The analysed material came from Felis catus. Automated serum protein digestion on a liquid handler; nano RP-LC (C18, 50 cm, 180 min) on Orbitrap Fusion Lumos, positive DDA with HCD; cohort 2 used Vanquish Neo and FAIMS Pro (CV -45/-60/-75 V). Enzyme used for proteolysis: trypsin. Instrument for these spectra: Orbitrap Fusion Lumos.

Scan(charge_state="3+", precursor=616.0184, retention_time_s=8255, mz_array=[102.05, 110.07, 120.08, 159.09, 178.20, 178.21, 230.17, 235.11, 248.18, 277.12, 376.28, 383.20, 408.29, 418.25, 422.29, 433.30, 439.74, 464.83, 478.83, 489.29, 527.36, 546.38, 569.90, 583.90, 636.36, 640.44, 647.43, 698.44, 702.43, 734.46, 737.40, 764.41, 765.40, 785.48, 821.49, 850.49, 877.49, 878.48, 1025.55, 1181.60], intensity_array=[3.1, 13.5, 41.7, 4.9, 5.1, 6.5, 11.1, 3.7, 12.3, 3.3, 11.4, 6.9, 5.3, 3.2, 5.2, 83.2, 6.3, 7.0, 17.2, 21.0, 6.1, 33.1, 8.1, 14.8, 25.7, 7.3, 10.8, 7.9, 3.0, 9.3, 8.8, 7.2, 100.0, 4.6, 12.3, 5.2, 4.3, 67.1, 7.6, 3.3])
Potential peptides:
#1 (tmt)-STAFQ(deam)LFSSTLGK(tmt)	very strong
Mods: a TMT 6/10/11-plex tag on the N-terminus, deamidation on Q5 and a TMT 6/10/11-plex tag on K13
Molecular formula: C79[13C]8H138N16[15N]2O25
Calculated monoisotopic mass: 1845.0290 Da
Explained intensity: 75%
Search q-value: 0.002
From protein: Serotransferrin (TF, A0ABI7XZV6)
Residues: 303-315
Protein's organism: Felis catus
Observed mass: 1845.033 Da
Peak labels:
- imm(F), 120.08
- intact tag, 230.17
- internal FS, 235.11
- internal FQ(deam), 277.12
- y_1, 376.28
- b_2, 418.25
- y_2, 433.30
- b_3, 489.29
- y_3, 546.38
- b_4, 636.36
- y_4, 647.43
- y_5, 734.46
- a_5, 737.40
- b_5, 765.40
- y_6, 821.49
- a_6, 850.49
- b_6, 878.48
- b_7, 1025.55
- b_9-H2O, 1181.60